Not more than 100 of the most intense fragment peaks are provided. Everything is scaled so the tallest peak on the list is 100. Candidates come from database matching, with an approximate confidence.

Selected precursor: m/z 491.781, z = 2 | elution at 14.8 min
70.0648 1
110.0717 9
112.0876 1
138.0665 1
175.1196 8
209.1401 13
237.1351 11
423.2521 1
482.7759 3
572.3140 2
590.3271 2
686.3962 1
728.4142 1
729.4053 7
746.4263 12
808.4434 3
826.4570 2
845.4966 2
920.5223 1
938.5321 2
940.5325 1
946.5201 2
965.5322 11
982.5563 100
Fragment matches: 982.56 is precursor, 209.14 is a2, 746.43 is y7, 237.14 is b2, 110.07 is H immonium, 175.12 is y1, 729.41 is y7-NH3, 482.78 is precursor-H2O^2, 808.44 is b8, 845.50 is y8, 728.41 is y7-H2O, 112.09 is R-NH3 immonium, 423.25 is y8^2
Interpretation: HVSGIGTRR
Estimated confidence: 0.90
Modified residues: none; Molecular formula: C40H71N17O12; Calculated mass: 981.5468 Da; Share of listed intensity explained: 86%; Bond coverage: 3 of 8; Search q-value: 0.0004; Protein: Transmembrane protein 131-like (TMEM131L, A2VDJ0); Residues: 183-191; Taxon: Homo sapiens

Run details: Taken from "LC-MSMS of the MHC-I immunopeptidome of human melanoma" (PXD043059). Sample origin: Homo sapiens. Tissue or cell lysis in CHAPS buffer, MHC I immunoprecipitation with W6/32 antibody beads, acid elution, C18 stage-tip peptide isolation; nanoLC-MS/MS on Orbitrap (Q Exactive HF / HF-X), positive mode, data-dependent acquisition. Experimental condition: extract: MHC class I immunoprecipitated peptides. Keep in mind that nobody digested this sample with a protease before measuring it.